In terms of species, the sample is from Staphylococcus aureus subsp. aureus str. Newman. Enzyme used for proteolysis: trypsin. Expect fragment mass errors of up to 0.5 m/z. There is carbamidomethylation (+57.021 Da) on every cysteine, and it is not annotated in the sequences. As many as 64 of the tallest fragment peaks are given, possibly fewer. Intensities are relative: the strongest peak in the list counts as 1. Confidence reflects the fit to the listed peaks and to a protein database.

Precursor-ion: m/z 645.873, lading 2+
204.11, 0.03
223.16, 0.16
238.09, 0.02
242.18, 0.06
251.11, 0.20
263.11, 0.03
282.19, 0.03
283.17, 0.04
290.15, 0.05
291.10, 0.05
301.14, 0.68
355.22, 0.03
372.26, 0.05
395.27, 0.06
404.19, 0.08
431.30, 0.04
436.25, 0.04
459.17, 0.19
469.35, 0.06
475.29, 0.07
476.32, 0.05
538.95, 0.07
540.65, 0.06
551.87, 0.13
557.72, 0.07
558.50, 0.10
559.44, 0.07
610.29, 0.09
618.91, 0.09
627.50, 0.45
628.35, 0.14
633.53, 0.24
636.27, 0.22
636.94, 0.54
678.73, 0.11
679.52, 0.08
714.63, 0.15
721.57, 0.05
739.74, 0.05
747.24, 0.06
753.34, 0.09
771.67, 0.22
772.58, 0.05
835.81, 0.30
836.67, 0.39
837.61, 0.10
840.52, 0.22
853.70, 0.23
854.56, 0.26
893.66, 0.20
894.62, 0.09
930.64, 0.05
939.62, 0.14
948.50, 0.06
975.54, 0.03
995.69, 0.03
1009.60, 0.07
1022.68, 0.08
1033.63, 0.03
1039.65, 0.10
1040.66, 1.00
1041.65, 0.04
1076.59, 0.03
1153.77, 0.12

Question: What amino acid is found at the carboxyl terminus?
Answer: Residue: arginine (R).

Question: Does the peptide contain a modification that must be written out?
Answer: Yes, report a heavy SILAC label on R12.

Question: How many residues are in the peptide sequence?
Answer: Peptide length = 12 residues.

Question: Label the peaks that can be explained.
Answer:
y2+: 282.19
y3+: 395.27
y8+: 840.52
y9+: 939.62
y10+: 1040.66
y11+: 1153.77
b2+: 251.11
b10+: 1009.60
y10-H2O+: 1022.68
a2+: 223.16
p-H2O++: 636.94
y10+ M+1: 1041.65

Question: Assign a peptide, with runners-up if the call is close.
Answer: HITVSTSGIIPR(+10) (confidence 99%)